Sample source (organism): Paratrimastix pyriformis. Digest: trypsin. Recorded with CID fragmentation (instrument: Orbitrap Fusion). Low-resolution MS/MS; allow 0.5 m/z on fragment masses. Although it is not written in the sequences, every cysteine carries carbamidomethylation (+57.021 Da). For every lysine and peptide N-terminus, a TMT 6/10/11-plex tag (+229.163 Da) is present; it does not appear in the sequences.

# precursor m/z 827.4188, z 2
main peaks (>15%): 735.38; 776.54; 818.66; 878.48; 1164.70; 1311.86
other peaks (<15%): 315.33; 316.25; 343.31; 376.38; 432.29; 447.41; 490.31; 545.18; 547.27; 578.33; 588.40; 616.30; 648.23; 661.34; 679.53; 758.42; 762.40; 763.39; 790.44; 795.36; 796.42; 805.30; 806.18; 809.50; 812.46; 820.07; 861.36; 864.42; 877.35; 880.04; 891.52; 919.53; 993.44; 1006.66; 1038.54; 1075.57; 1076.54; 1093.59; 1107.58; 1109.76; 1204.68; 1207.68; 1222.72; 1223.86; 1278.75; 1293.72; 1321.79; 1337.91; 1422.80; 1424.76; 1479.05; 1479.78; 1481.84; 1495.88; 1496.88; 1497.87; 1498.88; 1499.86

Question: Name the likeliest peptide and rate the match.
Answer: IFGNEESSEVTGR (very strong)

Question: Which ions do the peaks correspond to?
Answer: 432.29 is y4+; 735.38 is y7+; 864.42 is y8+; 993.44 is y9+; 1107.58 is y10+; 1164.70 is y11+; 1311.86 is y12+; 343.31 is b1+; 490.31 is b2+; 547.27 is b3+; 790.44 is b5+; 919.53 is b6+; 1006.66 is b7+; 1093.59 is b8+; 1222.72 is b9+; 1321.79 is b10+; 1422.80 is b11+; 1479.78 is b12+; 1075.57 is b8-H2O+; 1076.54 is b8-NH3+; 1204.68 is b9-H2O+; 762.40 is a5+; 891.52 is a6+; 818.66 is parent-H2O++; 1223.86 is b9+ M+1